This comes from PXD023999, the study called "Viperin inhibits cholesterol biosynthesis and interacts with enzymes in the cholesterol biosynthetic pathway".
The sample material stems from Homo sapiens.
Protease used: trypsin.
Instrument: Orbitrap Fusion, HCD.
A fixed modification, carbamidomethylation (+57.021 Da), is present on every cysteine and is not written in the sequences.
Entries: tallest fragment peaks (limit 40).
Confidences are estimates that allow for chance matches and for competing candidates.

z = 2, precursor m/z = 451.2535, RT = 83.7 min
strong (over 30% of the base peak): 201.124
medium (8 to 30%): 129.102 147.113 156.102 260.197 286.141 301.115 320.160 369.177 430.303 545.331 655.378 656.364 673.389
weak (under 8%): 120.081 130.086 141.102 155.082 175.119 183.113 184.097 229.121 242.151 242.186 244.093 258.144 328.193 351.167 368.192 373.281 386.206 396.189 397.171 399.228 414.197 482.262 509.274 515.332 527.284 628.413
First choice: DIQDGLLK
Confidence: secure
Chemical formula: C39H68N10O14 | Theoretical neutral mass: 900.4916 Da | Error: +0.9 ppm | Intensity explained: 73% | Bonds covered: 6 of 7 | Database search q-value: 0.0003 | Source protein: Serine/threonine-protein kinase mTOR (MTOR, P42345) | Organism: Homo sapiens | Residues the ladder does not order: D1-I2
Identified fragments: y1-H2O 129.102 | y1-NH3 130.086 | y1 147.113 | a2 201.124 | b2 229.121 | int(IQ) 242.151 | y2-H2O 242.186 | int(QD) 244.093 | y2 260.197 | int(DGL) 286.141 | int(QDG) 301.115 | y6-H2O²⁺ 328.193 | y3 373.281 | int(IQDG) 414.197 | y4 430.303 | y5 545.331 | y6-H2O 655.378 | y6-NH3 656.364 | y6 673.389